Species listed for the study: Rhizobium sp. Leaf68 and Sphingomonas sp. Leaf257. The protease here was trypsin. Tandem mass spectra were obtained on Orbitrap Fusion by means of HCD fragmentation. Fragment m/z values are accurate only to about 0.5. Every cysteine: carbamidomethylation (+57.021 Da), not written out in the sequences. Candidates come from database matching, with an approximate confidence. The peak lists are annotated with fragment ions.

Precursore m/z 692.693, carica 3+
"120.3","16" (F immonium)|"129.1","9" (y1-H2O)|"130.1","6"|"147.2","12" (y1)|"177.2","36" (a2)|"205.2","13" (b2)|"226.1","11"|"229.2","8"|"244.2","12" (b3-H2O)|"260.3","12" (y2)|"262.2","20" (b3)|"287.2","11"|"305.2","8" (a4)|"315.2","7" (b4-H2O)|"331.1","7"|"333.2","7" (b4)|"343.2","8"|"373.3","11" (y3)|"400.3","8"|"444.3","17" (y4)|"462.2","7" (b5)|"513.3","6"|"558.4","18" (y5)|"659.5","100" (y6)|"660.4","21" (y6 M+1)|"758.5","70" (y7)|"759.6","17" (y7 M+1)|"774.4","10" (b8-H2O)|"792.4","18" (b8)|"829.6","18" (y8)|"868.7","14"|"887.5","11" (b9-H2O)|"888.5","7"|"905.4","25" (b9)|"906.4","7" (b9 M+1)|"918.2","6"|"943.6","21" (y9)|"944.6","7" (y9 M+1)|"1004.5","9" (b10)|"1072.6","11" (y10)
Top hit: GFGAESDQIVENAVTNALLK (high)
Mods: none
Elemental formula: C90H146N24O32
Backbone bonds with an ion: 16 of 19
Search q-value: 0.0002
Observed mass: 2075.057 Da
Order not fixed by the main ion series: G1-F2, S6-Q8